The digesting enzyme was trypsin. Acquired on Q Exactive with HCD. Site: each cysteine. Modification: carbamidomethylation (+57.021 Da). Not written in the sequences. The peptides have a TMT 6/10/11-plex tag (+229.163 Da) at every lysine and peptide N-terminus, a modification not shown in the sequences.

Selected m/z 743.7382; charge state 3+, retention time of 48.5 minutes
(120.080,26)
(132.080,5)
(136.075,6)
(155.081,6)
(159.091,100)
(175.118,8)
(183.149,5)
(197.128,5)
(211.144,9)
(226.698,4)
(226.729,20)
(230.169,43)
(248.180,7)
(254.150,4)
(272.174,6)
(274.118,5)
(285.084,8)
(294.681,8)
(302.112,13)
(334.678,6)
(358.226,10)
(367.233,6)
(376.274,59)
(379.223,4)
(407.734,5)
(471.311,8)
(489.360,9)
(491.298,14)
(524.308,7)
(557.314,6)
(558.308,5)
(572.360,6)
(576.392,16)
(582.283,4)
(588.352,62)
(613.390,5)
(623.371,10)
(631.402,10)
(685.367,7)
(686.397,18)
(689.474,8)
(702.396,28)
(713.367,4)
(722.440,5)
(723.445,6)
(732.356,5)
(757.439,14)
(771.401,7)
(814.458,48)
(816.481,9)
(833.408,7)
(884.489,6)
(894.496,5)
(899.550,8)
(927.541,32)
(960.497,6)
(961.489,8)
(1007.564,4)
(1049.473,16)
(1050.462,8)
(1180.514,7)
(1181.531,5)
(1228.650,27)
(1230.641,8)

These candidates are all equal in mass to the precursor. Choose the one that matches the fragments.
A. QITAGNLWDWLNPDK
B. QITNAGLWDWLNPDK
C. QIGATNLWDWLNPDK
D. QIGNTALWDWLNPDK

QITNAGLWDWLNPDK, candidate B. How many b and y ions match? 11 for A, 13 for B, 10 for C and 10 for D.

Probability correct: 99%
Peak annotations: Imm-W (159.091), intact tag (230.169), int WD-CO (274.118), y3++ (294.681), int WD (302.112), b1 (358.226), y1 (376.274), b2 (471.311), y2 (491.298), b3 (572.360), y3 (588.352), y4-NH3 (685.367), b4 (686.397), y4 (702.396), b5 (757.439), b6 (814.458), a7 (899.550), b7 (927.541), b9 (1228.650)